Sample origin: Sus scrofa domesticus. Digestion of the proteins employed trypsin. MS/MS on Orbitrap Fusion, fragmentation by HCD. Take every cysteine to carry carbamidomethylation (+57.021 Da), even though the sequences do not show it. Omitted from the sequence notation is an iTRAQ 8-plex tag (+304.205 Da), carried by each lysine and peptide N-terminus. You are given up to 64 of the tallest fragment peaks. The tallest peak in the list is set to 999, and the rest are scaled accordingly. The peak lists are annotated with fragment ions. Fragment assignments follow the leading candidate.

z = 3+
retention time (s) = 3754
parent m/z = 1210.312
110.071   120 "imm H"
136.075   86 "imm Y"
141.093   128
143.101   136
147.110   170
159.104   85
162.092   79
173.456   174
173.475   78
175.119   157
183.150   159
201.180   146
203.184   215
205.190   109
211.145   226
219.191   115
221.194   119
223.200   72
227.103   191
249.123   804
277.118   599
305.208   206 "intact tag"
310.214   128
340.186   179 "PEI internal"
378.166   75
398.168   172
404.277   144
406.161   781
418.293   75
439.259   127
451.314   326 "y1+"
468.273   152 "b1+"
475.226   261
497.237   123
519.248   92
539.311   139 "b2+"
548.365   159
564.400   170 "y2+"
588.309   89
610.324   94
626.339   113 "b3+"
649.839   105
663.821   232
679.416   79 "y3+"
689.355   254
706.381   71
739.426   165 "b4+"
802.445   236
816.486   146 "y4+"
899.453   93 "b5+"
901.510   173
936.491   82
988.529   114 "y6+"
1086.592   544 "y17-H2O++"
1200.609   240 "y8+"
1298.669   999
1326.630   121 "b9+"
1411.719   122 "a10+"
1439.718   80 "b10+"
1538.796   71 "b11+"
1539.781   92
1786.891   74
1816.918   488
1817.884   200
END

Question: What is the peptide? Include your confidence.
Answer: YASICQQNGIVPIVEPEILPDGDHDLK (prob. 99%)

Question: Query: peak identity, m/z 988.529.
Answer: The annotation at m/z 988.529 is y6+, which stands for the last 6 residues (GDHDLK), charge 1+.

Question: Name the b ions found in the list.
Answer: b1, b2, b3, b4, b5, b9, b10 and b11.

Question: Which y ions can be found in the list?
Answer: y1, y2, y3, y4, y6 and y8.